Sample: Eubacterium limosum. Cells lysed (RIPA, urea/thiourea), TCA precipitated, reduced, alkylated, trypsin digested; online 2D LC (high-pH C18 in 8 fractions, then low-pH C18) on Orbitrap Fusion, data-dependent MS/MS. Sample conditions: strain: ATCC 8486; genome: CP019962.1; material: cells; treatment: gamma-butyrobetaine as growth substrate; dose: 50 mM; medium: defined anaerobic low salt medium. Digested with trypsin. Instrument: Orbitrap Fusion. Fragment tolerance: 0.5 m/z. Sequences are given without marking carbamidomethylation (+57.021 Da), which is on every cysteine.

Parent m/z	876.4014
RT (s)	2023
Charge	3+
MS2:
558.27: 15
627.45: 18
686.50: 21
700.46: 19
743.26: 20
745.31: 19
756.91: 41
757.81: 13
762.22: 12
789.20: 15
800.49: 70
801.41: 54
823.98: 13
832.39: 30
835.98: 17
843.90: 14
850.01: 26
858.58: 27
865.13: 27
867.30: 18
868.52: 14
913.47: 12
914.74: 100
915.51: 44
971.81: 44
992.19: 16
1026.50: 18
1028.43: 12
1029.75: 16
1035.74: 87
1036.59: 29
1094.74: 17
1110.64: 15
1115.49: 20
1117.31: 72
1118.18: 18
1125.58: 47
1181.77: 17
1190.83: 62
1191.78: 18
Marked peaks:
914.74 b16++
1035.74 b18++
1117.31 b19++
800.49 y6
1190.83 b20++
971.81 b17++
756.91 b13++
832.39 b21+++
686.50 y5
1115.49 y9
700.46 b12++
745.31 b19+++
558.27 y4
913.47 y7
1028.43 y8
Sequence: HEVLVSDFNKDDLSDINQYFND (confidence 90%)
Elemental formula: C115H167N29O42 | Calculated mass: 2626.1823 Da | Precursor mass error: +0.0 ppm | Intensity explained: 54% | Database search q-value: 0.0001 | Neutral mass: 2626.182 Da